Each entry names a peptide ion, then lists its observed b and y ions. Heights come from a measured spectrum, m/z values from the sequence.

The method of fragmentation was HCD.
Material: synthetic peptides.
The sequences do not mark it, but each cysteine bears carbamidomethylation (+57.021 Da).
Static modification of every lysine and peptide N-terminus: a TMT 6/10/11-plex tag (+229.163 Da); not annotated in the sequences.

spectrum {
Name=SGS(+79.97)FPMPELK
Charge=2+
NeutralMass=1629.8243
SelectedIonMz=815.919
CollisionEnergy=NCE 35
|Ion m/z|norm. int. [%]|Annotation|
|---|---|---|
|317.2022|29|b_1|
|374.2237|27|b_2|
|376.2757|80|y_1|
|489.3598|42|y_2|
|618.4024|7|y_3|
|715.4551|100|y_4|
|846.4957|10|y_5|
|916.3837|4|b_6|
|943.5484|55|y_6|
|1090.6168|17|y_7|
}

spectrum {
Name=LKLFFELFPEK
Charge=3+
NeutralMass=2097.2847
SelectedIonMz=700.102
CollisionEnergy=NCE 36
|Ion m/z|norm. int. [%]|Annotation|
|---|---|---|
|301.6892|22|y_3++|
|343.2543|4|b_1|
|350.7597|6|b_2++|
|375.2234|4|y_4++|
|376.2757|20|y_1|
|407.3018|11|b_3++|
|480.8360|24|b_4++|
|505.3183|11|y_2|
|554.3702|18|b_5++|
|602.3711|89|y_3|
|618.8915|100|b_6++|
|675.4335|59|b_7++|
|748.9677|20|b_8++|
|749.4395|36|y_4|
|813.5963|3|b_3|
|862.5236|10|y_5|
|878.5261|3|y_10++|
|960.6647|4|b_4|
|991.5662|6|y_6|
|1107.7330|3|b_5|
|1138.6345|5|y_7|
|1236.7756|13|b_6|
|1285.7030|2|y_8|
|1349.8597|8|b_7|
|1398.7871|1|y_9|
|1496.9281|4|b_8|
}

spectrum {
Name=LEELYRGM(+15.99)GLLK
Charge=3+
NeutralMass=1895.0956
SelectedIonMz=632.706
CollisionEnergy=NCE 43
|Ion m/z|norm. int. [%]|Annotation|
|---|---|---|
|245.1835|1|y_2++|
|343.2543|33|b_1|
|376.2757|100|y_1|
|472.2969|41|b_2|
|489.3598|56|y_2|
|517.2976|10|b_6++|
|545.8083|3|b_7++|
|601.3395|73|b_3|
|602.4438|11|y_3|
|648.3890|1|y_9++|
|659.4653|36|y_4|
|714.4235|43|b_4|
|777.4316|2|y_11++|
|877.4869|16|b_5|
}

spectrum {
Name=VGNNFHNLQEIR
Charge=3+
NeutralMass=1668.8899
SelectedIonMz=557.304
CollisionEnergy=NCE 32
|Ion m/z|norm. int. [%]|Annotation|
|---|---|---|
|175.1190|18|y_1|
|288.2030|50|y_2|
|329.2386|7|b_1|
|386.2601|4|b_2|
|417.2456|7|y_3|
|449.7403|36|b_6++|
|455.2487|31|y_7++|
|500.3030|21|b_3|
|506.7617|56|b_7++|
|528.7829|5|y_8++|
|545.3042|25|y_4|
|563.3038|19|b_8++|
|614.3459|88|b_4|
|627.3331|15|b_9++|
|658.3882|41|y_5|
|671.3365|4|y_11++|
|691.8544|29|b_10++|
|748.3964|4|b_11++|
|761.4144|78|b_5|
|772.4312|100|y_6|
|898.4733|4|b_6|
|909.4901|41|y_7|
|1012.5162|1|b_7|
|1056.5585|2|y_8|
}

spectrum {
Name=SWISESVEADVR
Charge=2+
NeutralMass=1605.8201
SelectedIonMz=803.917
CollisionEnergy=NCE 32
|Ion m/z|norm. int. [%]|Annotation|
|---|---|---|
|175.1190|14|y_1|
|274.1874|100|y_2|
|317.2022|10|b_1|
|460.2514|7|y_4|
|503.2816|10|b_2|
|616.3656|10|b_3|
|703.3976|3|b_4|
|775.3945|7|y_7|
|832.4402|7|b_5|
|919.4723|7|b_6|
|991.4691|10|y_9|
|1018.5406|7|b_7|
|1104.5531|7|y_10|
|1147.5833|7|b_8|
|1290.6324|7|y_11|
|1333.6473|38|b_10|
}

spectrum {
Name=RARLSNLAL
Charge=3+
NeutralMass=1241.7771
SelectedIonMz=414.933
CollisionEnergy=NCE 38
|Ion m/z|norm. int. [%]|Annotation|
|---|---|---|
|132.1019|16|y_1|
|203.1390|5|y_2|
|307.2084|3|b_3++|
|386.2713|1|b_1|
|407.2664|4|b_5++|
|464.2879|100|b_6++|
|520.8300|11|b_7++|
|556.3485|2|b_8++|
|927.5685|1|b_6|
}

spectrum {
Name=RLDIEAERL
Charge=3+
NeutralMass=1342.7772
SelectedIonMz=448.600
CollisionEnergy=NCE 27
|Ion m/z|norm. int. [%]|Annotation|
|---|---|---|
|132.1019|2|y_1|
|288.2030|5|y_2|
|307.6948|100|b_3++|
|364.2368|3|b_4++|
|417.2456|3|y_3|
|428.7581|10|b_5++|
|464.2767|7|b_6++|
|488.2827|15|y_4|
|528.7980|13|b_7++|
|617.3253|11|y_5|
|730.4094|21|y_6|
}

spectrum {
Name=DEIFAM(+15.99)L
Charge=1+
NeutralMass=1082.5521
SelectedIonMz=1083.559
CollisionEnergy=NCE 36
|Ion m/z|norm. int. [%]|Annotation|
|---|---|---|
|279.1373|1|y_2|
|345.1971|28|b_1|
|474.2397|100|b_2|
|587.3238|56|b_3|
|734.3922|46|b_4|
|805.4293|28|b_5|
}

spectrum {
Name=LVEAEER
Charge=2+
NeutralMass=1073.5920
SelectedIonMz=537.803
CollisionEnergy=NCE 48
|Ion m/z|norm. int. [%]|Annotation|
|---|---|---|
|175.1190|100|y_1|
|304.1616|64|y_2|
|343.2543|52|b_1|
|442.3227|30|b_2|
|504.2412|22|y_4|
|571.3653|60|b_3|
|633.2839|6|y_5|
|642.4024|22|b_4|
|732.3522|9|y_6|
|771.4450|10|b_5|
}

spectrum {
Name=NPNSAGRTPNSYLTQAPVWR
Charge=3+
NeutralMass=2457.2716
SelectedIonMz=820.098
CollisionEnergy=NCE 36
|Ion m/z|norm. int. [%]|Annotation|
|---|---|---|
|175.1190|73|y_1|
|344.2131|100|b_1|
|463.7539|27|b_7++|
|555.3088|9|b_3|
|557.3195|27|y_4|
|628.3566|27|y_5|
|642.3409|18|b_4|
|663.3416|9|b_11++|
|713.3780|9|b_5|
|744.8733|27|b_12++|
|756.4152|27|y_6|
|770.3994|9|b_6|
|801.4153|18|b_13++|
|851.9391|18|b_14++|
|857.4628|45|y_7|
|915.9684|36|b_15++|
|951.4870|45|b_16++|
|952.4923|36|y_17++|
|970.5469|27|y_8|
|1049.5476|27|b_18++|
|1058.0402|82|y_19++|
|1133.6102|9|y_9|
|1142.5873|27|b_19++|
|1220.6422|18|y_10|
|1431.7379|27|y_12|
|1532.7856|9|y_13|
}

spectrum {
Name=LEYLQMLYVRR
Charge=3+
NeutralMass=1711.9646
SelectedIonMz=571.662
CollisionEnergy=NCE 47
|Ion m/z|norm. int. [%]|Annotation|
|---|---|---|
|175.1190|65|y_1|
|331.2201|3|y_2|
|343.2543|60|b_1|
|353.7216|2|y_5++|
|419.2418|5|y_6++|
|430.2885|5|y_3|
|472.2969|100|b_2|
|483.2711|1|y_7++|
|539.8131|1|y_8++|
|593.3518|4|y_4|
|621.3448|3|y_9++|
|635.3602|69|b_3|
|706.4359|2|y_5|
|748.4443|20|b_4|
|837.4764|4|y_6|
|876.5028|12|b_5|
|965.5349|1|y_7|
}

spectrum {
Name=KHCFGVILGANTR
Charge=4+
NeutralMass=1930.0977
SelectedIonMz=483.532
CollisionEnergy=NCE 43
|Ion m/z|norm. int. [%]|Annotation|
|---|---|---|
|175.1190|22|y_1|
|276.1666|5|y_2|
|294.2177|5|b_1++|
|295.5107|6|b_3+++|
|344.5335|1|b_4+++|
|362.7471|30|b_2++|
|363.5407|6|b_5+++|
|390.2096|7|y_3|
|442.7625|38|b_3++|
|461.2467|8|y_4|
|516.2967|27|b_4++|
|518.2681|67|y_5|
|544.8074|100|b_5++|
|587.4281|4|b_1|
|594.3416|21|b_6++|
|631.3522|28|y_6|
|650.8837|2|b_7++|
|724.4870|1|b_2|
|744.4363|4|y_7|
}

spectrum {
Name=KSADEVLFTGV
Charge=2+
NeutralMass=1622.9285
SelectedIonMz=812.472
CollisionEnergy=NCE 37
|Ion m/z|norm. int. [%]|Annotation|
|---|---|---|
|118.0863|2|y_1|
|175.1077|6|y_2|
|276.1554|8|y_3|
|423.2238|1|y_4|
|495.2870|85|b_5++|
|544.8212|100|b_6++|
|601.3633|86|b_7++|
|674.8975|17|b_8++|
|725.4213|3|b_9++|
|753.9321|1|b_10++|
|860.5242|8|b_4|
|989.5668|13|b_5|
|1088.6353|12|b_6|
|1201.7192|8|b_7|
|1348.7877|1|b_8|
}